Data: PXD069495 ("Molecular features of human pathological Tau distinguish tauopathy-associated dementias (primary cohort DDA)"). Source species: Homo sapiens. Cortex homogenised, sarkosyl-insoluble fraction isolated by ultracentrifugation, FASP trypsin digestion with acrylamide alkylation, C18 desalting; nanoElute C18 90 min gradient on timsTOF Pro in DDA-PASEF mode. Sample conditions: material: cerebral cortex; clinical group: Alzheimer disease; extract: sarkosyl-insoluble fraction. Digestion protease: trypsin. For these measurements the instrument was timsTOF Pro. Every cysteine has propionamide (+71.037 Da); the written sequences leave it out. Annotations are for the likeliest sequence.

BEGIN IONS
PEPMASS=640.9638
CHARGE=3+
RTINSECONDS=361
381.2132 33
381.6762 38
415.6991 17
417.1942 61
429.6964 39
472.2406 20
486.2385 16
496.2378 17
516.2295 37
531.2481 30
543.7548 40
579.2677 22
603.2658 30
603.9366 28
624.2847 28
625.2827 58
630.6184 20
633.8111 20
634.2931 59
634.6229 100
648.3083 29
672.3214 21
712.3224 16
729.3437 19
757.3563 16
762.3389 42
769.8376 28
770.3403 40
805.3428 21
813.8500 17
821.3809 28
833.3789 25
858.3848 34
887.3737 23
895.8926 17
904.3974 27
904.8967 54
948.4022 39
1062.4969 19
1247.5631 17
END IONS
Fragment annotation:
ion	m/z
y3	381.21
y4	496.24
y5	625.28
y6	762.34
y6^2	381.68
y7	833.38
y7^2	417.19
y8	948.40
y9^2	531.25
y11	1247.56
y11^2	624.28
b14-18^2	805.34
Proposed peptide: HQEHK(me)GEIDAHEDSFK
Estimated probability: 50%
Alternatives: HQE(me)HKGEIDAHEDSFK (prob. 35%)
The peaks do not settle the modification site.
Observed mass: 1919.870 Da